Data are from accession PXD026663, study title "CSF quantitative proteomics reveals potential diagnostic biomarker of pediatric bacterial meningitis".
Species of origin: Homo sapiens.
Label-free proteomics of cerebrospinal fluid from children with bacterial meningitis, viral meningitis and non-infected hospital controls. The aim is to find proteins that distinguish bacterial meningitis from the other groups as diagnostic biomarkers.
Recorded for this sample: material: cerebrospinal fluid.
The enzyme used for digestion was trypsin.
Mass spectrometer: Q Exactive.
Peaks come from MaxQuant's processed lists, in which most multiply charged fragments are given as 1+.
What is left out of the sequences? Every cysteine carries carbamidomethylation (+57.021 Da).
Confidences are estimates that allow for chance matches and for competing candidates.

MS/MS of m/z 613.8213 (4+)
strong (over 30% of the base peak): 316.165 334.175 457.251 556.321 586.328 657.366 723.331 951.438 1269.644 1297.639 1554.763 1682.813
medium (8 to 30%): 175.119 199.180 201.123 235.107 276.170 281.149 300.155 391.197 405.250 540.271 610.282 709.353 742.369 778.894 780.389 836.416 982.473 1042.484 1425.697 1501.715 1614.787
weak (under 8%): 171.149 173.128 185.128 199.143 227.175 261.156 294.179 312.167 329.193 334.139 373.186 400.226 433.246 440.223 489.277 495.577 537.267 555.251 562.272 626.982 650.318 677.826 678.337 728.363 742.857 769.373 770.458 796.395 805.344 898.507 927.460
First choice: DGRPEIQLHNHWAQLTVGAGPR [near certain]
Molecular formula: C107H166N36O31
Mass error: +1.7 ppm
Taxon: Homo sapiens
Neutral mass: 2451.256 Da
Stretches of unproven order: D1-E5, I6-Q7, L8-H11, G20-P21
Annotation:
175.119,y1
329.193,y3
400.226,y4
457.251,y5
556.321,y6
657.366,y7
770.458,y8
898.507,y9
555.251,b5
796.395,b7
1297.639,b11
742.369,b12^2
1554.763,b13
1682.813,b14
312.167,y3-NH3
440.223,y5-NH3
650.318,b6-H2O
769.373,b13-NH3^2
1269.644,a11